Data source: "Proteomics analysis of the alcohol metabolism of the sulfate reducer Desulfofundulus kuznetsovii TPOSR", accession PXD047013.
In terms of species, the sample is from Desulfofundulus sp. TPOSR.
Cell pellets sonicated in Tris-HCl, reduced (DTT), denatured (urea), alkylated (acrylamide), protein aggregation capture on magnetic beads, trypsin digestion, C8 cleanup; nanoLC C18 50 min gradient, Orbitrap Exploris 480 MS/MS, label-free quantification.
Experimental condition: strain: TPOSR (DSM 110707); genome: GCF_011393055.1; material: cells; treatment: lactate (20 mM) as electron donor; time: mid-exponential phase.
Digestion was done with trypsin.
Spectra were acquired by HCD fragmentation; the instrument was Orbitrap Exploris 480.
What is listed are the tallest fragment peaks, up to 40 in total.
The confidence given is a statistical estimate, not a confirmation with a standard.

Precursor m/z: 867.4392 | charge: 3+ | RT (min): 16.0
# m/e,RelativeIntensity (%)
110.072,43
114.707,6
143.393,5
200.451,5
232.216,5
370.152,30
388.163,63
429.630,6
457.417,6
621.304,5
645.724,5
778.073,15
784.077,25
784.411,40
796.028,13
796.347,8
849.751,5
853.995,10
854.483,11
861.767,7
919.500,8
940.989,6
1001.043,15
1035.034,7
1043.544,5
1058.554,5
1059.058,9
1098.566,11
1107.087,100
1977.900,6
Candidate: SYHPDYMPEATRPVKVGPNKGEK 0.60
Neutral mass: 2599.296 Da
Fragment matches: 853.995 = y16++ | 919.500 = y17++ | 1001.043 = y18++ | 1058.554 = y19++ | 1107.087 = y20++ | 784.077 = y21+++ | 388.163 = b3+ | 1098.566 = y20-NH3++ | 370.152 = b3-H2O+ | 861.767 = precursor-NH3+++ | 110.072 = imm. H | 784.411 = y21+++ 13C | 1059.058 = y19++ 13C